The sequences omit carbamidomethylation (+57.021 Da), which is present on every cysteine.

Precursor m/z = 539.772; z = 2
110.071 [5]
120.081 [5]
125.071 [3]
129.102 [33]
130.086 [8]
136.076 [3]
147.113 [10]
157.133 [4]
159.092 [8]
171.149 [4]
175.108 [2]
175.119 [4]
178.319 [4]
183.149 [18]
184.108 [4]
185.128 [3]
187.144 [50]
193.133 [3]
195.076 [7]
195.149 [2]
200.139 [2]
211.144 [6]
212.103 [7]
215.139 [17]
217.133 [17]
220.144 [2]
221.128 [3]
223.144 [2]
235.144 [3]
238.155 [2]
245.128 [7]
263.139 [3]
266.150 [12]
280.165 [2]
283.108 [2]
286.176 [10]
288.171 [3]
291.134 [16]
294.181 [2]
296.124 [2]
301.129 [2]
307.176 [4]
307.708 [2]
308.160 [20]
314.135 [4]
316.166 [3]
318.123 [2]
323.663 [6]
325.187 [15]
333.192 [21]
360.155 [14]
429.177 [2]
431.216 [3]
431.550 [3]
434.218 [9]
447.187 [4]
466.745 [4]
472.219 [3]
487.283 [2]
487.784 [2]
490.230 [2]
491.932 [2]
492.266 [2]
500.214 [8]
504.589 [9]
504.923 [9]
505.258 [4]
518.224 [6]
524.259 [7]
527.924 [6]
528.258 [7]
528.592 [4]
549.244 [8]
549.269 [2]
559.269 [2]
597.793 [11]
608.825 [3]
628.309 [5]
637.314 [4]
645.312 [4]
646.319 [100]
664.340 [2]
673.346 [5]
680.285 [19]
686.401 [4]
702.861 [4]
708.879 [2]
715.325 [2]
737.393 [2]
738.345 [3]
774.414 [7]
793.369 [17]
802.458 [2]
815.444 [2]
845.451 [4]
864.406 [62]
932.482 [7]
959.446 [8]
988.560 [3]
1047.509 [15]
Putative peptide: TIALMDVCR
ID confidence: 99%
Could also be: -
Modified residues: only the fixed ones
Elemental formula: C44H79N13O14S2
Calculated monoisotopic mass: 1077.5311 Da
Matched intensity: 25%
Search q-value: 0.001
Neutral mass: 1077.529 Da
Fragment matches:
- 175.119: y1
- 434.218: y3
- 549.244: y4
- 680.285: y5
- 793.369: y6
- 864.406: y7
- 215.139: b2
- 286.176: b3
- 318.123: y2-NH3
- 187.144: a2

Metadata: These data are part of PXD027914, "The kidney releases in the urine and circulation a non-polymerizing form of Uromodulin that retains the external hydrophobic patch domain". The sample: organism: Homo sapiens; method: Orbitrap Fusion Lumos, trypsin digest, EThcD. The protease here was trypsin. Fragmented using HCD.